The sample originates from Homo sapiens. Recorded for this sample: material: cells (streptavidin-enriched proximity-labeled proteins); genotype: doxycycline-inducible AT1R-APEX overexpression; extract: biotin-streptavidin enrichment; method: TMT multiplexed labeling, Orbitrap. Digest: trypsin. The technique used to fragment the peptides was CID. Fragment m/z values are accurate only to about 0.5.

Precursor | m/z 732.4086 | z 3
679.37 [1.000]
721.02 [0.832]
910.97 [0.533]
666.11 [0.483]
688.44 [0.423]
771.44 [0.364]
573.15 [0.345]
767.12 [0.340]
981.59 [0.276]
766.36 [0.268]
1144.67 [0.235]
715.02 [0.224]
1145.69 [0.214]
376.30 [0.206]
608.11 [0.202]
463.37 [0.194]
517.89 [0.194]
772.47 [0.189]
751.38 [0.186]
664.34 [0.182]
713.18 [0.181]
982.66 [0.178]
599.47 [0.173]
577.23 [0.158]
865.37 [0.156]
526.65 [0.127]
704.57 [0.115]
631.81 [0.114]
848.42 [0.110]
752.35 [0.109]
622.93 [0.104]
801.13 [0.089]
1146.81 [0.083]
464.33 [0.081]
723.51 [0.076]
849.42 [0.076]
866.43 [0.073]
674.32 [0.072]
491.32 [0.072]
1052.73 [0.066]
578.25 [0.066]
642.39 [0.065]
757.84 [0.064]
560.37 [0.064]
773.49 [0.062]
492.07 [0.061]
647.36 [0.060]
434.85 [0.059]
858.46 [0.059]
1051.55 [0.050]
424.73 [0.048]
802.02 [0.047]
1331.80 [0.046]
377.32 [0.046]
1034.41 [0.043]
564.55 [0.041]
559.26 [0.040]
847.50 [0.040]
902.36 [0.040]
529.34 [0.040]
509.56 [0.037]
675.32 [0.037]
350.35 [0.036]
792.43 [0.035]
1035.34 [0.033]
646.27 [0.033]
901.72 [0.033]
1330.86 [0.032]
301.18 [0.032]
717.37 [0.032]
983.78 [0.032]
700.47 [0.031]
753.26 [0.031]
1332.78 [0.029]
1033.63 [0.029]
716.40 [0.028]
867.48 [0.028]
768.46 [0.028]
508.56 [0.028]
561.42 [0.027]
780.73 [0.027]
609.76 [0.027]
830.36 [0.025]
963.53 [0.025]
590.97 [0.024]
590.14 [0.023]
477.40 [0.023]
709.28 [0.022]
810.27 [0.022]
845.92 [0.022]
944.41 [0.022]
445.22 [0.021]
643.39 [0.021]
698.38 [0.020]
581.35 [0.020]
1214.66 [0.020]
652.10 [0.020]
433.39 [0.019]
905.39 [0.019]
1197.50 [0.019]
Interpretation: (tmt)-SIVLEPIYWNSSNSK(tmt)
Estimated confidence: almost certain
Modifications: a TMT 6/10/11-plex tag on the N-terminus and a TMT 6/10/11-plex tag on K15
Elemental formula: C95[13C]8H161N21[15N]2O29
Error: +0.0 ppm
Matched intensity: 51%
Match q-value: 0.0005
Protein's organism: Homo sapiens
Order taken from the database: S1-V3, P6-I7
Fragment assignments: 463.37 is y(2), 577.23 is y(3), 664.34 is y(4), 751.38 is y(5), 865.37 is y(6), 1051.55 is y(7), 526.65 is y(7)++, 1214.66 is y(8), 608.11 is y(8)++, 713.18 is y(10)++, 529.34 is b(3), 642.39 is b(4), 771.44 is b(5), 981.59 is b(7), 491.32 is b(7)++, 1144.67 is b(8), 573.15 is b(8)++, 1330.86 is b(9), 666.11 is b(9)++, 766.36 is b(11)++, 910.97 is b(14)++, 445.22 is y(2)-H2O, 559.26 is y(3)-H2O, 647.36 is y(4)-NH3, 848.42 is y(6)-NH3, 801.13 is b(12)-H2O++, 376.30 is y(1) or y(5)++, 464.33 is y(2) isotope, 578.25 is y(3) isotope, 643.39 is b(4) isotope, 752.35 is y(5) isotope, 772.47 is b(5) isotope, 849.42 is y(6)-NH3 isotope, 866.43 is y(6) isotope, 982.66 is b(7) isotope, 1145.69 is b(8) isotope